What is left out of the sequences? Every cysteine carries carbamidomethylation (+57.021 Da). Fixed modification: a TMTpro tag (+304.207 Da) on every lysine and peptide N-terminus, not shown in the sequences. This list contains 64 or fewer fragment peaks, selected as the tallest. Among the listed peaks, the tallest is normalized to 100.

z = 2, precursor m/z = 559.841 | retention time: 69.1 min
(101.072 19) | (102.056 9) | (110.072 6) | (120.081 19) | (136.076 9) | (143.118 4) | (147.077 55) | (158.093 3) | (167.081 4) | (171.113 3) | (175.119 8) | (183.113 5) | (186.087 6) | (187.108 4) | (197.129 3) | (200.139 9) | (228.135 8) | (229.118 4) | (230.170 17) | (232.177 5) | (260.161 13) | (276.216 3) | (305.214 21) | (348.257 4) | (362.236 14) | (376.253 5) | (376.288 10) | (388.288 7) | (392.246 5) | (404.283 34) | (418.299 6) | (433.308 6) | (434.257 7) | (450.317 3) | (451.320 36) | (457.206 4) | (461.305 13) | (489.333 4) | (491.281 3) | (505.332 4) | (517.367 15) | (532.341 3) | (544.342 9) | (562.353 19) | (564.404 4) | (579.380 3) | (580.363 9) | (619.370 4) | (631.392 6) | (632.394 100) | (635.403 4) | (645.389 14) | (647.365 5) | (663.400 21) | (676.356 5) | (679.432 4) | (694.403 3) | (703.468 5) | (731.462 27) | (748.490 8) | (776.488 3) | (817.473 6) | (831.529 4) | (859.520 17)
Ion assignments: 147.08 -> y1, 260.16 -> y2, 404.28 -> b1, 517.37 -> b2, 632.39 -> b3, 731.46 -> b4, 859.52 -> b5, 376.29 -> a1, 703.47 -> a4, 831.53 -> a5, 101.07 -> imm(Q), 305.21 -> intact tag
Call: VIDVQIQ, 95%
PTMs: only the fixed ones
Intensity explained: 46%
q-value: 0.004
Observed mass: 1117.667 Da
Order taken from the database: none

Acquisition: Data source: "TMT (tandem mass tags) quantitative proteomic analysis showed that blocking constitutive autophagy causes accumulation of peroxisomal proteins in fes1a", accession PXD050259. The sample derives from Arabidopsis thaliana. Peptides were produced with trypsin as the protease. MS instrument: Q Exactive HF | fragmentation: HCD.